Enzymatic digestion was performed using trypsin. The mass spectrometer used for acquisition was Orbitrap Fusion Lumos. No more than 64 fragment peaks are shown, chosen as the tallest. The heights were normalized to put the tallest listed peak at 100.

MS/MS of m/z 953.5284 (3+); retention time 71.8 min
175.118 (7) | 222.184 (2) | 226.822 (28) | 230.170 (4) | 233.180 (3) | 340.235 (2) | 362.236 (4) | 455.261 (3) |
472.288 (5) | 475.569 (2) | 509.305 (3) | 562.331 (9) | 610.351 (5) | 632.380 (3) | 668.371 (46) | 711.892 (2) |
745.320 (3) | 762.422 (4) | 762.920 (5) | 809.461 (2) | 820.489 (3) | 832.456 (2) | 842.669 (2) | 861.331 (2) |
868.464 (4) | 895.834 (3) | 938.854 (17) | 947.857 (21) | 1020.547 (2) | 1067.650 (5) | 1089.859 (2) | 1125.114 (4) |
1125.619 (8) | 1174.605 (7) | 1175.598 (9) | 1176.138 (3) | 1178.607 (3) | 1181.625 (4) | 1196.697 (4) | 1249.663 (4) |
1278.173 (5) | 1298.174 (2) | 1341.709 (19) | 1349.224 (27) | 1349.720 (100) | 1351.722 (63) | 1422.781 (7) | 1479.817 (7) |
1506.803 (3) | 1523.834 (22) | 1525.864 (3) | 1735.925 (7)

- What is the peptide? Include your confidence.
  (+304.21)-GFTPLFRPDTPEEYK(+304.21)PTVR (99%)

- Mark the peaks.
  175.118 (y1); 472.288 (y4); 1067.650 (y6); 1196.697 (y7); 1422.781 (y9); 711.892 (y9^2); 1523.834 (y10); 762.422 (y10^2); 1735.925 (y12); 868.464 (y12^2); 1125.114 (y16^2); 362.236 (b1); 509.305 (b2); 610.351 (b3); 820.489 (b5); 562.331 (b7^2); 668.371 (b9^2); 455.261 (y4-NH3); 1506.803 (y10-NH3); 947.857 (prec-NH3^3); 762.920 (y10^2 13C); 1125.619 (y16^2 13C)

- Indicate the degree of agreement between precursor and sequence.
  The m/z calculates to 953.5281, so the error is +0.4 ppm.

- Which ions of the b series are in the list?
  b1, b2, b3, b5, b7 and b9.

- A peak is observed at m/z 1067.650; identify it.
  The peak at m/z 1067.650 is y6: the last 6 residues (YKPTVR), charge 1+.

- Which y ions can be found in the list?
  y1, y4, y6, y7, y9, y10, y12 and y16.